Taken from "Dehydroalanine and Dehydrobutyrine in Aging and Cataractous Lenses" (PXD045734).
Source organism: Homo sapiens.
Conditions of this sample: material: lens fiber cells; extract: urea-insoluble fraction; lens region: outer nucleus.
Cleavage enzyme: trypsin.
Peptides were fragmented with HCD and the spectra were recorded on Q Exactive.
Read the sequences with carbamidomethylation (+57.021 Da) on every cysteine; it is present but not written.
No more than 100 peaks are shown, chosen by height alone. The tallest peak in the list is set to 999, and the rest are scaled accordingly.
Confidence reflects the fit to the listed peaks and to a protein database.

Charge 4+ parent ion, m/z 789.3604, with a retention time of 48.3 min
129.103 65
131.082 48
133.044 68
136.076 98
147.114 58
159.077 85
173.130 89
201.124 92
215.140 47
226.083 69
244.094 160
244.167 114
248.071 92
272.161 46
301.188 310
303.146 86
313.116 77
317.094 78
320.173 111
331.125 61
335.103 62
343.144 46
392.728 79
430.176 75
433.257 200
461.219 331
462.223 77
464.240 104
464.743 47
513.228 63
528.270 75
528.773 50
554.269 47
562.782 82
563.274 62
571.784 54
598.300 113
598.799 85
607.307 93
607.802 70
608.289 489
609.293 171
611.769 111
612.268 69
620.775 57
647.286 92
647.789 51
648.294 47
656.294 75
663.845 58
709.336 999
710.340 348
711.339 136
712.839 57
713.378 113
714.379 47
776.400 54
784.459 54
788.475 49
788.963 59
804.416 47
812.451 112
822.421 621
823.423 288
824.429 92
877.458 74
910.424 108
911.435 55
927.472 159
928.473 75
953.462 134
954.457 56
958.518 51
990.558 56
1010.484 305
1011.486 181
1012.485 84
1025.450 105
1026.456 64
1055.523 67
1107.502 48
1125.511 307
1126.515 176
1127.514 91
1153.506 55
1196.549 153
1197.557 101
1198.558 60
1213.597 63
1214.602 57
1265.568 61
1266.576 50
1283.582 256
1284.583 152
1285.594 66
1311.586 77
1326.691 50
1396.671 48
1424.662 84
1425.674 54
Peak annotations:
147.114 y1 +K
244.167 y2 +P
301.188 y3 +G
461.219 y4 +C
608.289 y5 +F
709.336 y6 +T
822.421 y7 +L
953.462 y8 +M
1010.484 y9 +G
1125.511 y10 +D
1196.549 y11 +A
1283.582 y12 +S
1396.671 y13 +L
320.173 b2 +YR
433.257 b3 +L
910.424 b7
1025.450 b8 +D
513.228 b8^2+
1153.506 b9 +Q
620.775 b10^2+ +S
1311.586 b11 +A
656.294 b11^2+
1424.662 b12 +L
712.839 b12^2+
129.103 y1-H2O
804.416 y7-H2O
1107.502 y10-H2O
1265.568 y12-H2O
303.146 b2-NH3
713.378 b6-H3PO4
812.451 b7-H3PO4
927.472 b8-H3PO4
464.240 b8-H3PO4^2+
1055.523 b9-H3PO4
528.270 b9-H3PO4^2+
571.784 b10-H3PO4^2+
611.769 b10-H2O^2+
1213.597 b11-H3PO4
607.307 b11-H3PO4^2+
647.286 b11-H2O^2+
1326.691 b12-H3PO4
663.845 b12-H3PO4^2+
131.082 internal-SA-CO
159.077 internal-SA
173.130 internal-LS-CO
201.124 internal-LS
215.140 internal-LT
244.094 internal-DQ
248.071 internal-SC
272.161 internal-SAL
313.116 internal-DQS-H2O
317.094 internal-SCS-H2O
331.125 internal-DQS
335.103 internal-SCS
133.044 Imm-C(cam)
136.076 Imm-Y
462.223 y4 isotope
464.743 b8-H3PO4^2+ isotope
528.773 b9-H3PO4^2+ isotope
609.293 y5 isotope
612.268 b10-H2O^2+ isotope
647.789 b11-H2O^2+ isotope
648.294 b11-H2O^2+ 2nd isotope
710.340 y6 isotope
711.339 y6 2nd isotope
714.379 b6-H3PO4 isotope
823.423 y7 isotope
824.429 y7 2nd isotope
911.435 b7 isotope
928.473 b8-H3PO4 isotope
954.457 y8 isotope
1011.486 y9 isotope
1012.485 y9 2nd isotope
1026.456 b8 isotope
1126.515 y10 isotope
1127.514 y10 2nd isotope
1197.557 y11 isotope
1198.558 y11 2nd isotope
1214.602 b11-H3PO4 isotope
1266.576 y12-H2O isotope
1284.583 y12 isotope
1285.594 y12 2nd isotope
1425.674 b12 isotope
Ranking:
1. YRLPS[+79.9663]NVDQSALSCSLSADGMLTFCGPK (almost certain, 98%)
Elemental formula: C130H209N36O47PS3 | Calculated monoisotopic mass: 3153.3971 Da | Mass error: +4.9 ppm | Backbone bonds with an ion: 21 of 27